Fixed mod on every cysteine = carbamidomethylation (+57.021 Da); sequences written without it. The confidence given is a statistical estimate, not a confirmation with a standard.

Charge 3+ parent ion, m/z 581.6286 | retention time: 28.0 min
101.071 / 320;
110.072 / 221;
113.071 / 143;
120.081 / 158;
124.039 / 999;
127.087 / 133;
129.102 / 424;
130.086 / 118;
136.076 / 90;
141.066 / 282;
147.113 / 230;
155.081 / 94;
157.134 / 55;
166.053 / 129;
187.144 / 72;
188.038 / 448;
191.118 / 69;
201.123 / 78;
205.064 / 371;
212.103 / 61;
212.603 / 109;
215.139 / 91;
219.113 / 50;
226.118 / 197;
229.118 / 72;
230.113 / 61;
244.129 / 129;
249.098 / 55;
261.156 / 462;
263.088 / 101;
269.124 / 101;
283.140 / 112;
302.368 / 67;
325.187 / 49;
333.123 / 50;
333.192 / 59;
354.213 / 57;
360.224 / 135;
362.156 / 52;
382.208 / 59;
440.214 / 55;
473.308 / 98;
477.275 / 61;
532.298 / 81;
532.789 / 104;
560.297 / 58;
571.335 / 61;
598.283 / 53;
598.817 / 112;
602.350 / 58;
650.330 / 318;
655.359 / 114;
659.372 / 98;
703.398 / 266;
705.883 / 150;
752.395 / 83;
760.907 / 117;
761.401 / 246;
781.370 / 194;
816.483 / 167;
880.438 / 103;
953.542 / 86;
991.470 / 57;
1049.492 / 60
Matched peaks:
261.156  y2
129.102  y1-H2O
205.064  b2
101.071  imm. Q
141.066  b2-CH4SO
703.398  y6
761.401  y13-NH3++
147.113  y1
110.072  imm. H
816.483  y7
705.883  y12++
360.224  y3
244.129  y2-NH3
130.086  y1-NH3
760.907  y13-H2O++
655.359  y11++
598.817  y10++
532.789  y9-NH3++
269.124  b3-CH4SO
473.308  y4
953.542  y8
532.298  y9-H2O++
477.275  y8++
602.350  y5
560.297  precursor-CH4SO+++
598.283  b6-CH4SO
333.123  b3
Ranking:
1) GM[Oxidation]QTLDQHLTELVNK	0.99
Modifications: oxidation on M2 | Error: -1.7 ppm | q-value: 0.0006 | Residues the ladder does not order: G1-M2, D6-Q7

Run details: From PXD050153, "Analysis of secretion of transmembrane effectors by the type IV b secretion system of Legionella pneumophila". The sample analysed here came from Legionella pneumophila. enzyme=trypsin. Measured on Q Exactive (HCD).